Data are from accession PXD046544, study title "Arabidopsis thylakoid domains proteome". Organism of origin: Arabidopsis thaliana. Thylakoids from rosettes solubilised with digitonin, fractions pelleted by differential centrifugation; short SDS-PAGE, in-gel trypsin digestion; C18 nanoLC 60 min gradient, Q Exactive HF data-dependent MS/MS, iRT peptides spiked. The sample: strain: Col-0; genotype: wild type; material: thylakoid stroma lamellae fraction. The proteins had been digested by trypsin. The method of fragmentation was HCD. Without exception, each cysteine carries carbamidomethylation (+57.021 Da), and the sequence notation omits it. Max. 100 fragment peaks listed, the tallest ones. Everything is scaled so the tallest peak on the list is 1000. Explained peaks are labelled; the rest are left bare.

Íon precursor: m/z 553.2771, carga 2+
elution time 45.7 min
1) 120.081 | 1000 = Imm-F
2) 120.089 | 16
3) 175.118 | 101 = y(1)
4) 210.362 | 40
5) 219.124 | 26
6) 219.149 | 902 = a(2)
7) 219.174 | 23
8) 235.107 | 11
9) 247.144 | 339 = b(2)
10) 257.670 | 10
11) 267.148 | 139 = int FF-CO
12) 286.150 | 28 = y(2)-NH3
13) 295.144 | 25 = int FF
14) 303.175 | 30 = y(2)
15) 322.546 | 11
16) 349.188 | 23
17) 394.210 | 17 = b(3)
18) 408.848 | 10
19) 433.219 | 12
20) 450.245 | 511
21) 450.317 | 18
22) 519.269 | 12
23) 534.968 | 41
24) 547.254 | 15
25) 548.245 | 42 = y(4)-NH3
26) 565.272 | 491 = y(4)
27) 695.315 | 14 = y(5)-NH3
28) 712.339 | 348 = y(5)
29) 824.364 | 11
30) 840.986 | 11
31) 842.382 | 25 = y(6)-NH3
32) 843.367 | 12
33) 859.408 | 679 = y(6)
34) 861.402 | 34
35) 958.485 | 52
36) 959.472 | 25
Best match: VFFFFDQR (0.70) or VFFFDFQR (0.25)
These differ by one swap of neighbours.